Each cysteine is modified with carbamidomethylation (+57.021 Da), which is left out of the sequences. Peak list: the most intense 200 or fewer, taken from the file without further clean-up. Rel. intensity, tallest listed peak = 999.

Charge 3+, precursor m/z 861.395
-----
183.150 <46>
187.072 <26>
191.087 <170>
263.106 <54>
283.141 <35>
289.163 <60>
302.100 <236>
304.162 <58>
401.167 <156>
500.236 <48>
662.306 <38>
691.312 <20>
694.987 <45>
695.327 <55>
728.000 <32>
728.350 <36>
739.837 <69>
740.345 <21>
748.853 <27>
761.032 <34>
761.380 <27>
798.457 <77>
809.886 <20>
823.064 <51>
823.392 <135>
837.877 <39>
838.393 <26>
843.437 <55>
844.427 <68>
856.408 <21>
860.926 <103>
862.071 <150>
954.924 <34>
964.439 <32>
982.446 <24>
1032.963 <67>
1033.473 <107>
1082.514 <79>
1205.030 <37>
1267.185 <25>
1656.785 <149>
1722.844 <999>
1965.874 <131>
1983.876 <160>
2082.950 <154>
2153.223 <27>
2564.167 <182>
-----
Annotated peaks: y2 304.162, y16 1983.876, y17 2082.950, y19 3+ 761.032, b3 302.100, b4 401.167, b5 500.236, y15-H2O 2+ 954.924, y16-H2O 1965.874, y17-H2O 2+ 1032.963, y17-NH3 2+ 1033.473, y18-H2O 2+ 1082.514
Shortlist:
- DGEVVVGHDEAVEREEQDREER [90%]
Mods: none
Molecular formula: C103H164N34O44
Explained intensity: 30%
Bond coverage: 5 of 21
From protein: Polyketide cyclase / dehydrase and lipid transport (SRIMR7_32495, A0ABY3Z9U3)
Protein positions: 254-275
Precursor neutral mass: 2581.163 Da

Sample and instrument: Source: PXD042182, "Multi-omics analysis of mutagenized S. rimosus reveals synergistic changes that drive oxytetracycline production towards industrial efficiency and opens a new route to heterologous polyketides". The sample was taken from Streptomyces rimosus subsp. rimosus. The protein sample was treated with trypsin for digestion. MS/MS acquired on Q Exactive HF. Peaks come from MaxQuant's processed lists, in which most multiply charged fragments are given as 1+.